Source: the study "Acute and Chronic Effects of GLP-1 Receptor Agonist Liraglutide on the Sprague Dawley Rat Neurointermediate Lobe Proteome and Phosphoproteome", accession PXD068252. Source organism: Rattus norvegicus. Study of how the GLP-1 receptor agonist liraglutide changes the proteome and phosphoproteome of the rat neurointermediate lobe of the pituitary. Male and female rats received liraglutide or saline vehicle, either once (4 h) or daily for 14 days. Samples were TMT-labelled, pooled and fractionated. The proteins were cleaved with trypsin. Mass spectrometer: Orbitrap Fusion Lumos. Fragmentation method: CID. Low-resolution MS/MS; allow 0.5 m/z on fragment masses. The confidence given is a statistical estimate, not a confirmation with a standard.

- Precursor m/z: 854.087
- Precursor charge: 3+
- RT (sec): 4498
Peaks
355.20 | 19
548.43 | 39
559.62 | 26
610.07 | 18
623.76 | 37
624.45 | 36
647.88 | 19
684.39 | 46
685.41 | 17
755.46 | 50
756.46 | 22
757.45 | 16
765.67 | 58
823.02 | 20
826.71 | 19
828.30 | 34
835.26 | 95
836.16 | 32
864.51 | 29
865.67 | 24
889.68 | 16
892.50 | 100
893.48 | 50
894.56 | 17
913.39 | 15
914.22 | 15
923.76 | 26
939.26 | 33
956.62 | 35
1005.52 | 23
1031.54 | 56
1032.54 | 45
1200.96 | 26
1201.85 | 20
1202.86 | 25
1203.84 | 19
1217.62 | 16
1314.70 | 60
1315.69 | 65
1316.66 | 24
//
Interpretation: [TMTpro]-YSEAHPQEPADGQEVLQAMR
Match confidence: high
Molecular formula: C103[13C]7H171N29[15N]2O37S
Calculated monoisotopic mass: 2559.2348 Da
Matched intensity: 61%
Protein: Sulfhydryl oxidase 1 (Qsox1, Q6IUU3)
Location: 424-443
Neutral mass: 2559.239 Da
Matched peaks:
559.62 b7(2+)
623.76 b8(2+)
684.39 b3
685.41 b3 isotope
755.46 b4
756.46 b4 isotope
765.67 b11(2+)
835.26 y15(2+)
864.51 a5
892.50 b5
893.48 b5 isotope
913.39 b14-18(2+)
939.26 y17(2+)
1031.54 y9
1032.54 y9 isotope
1217.62 y11
1314.70 y12
1315.69 a9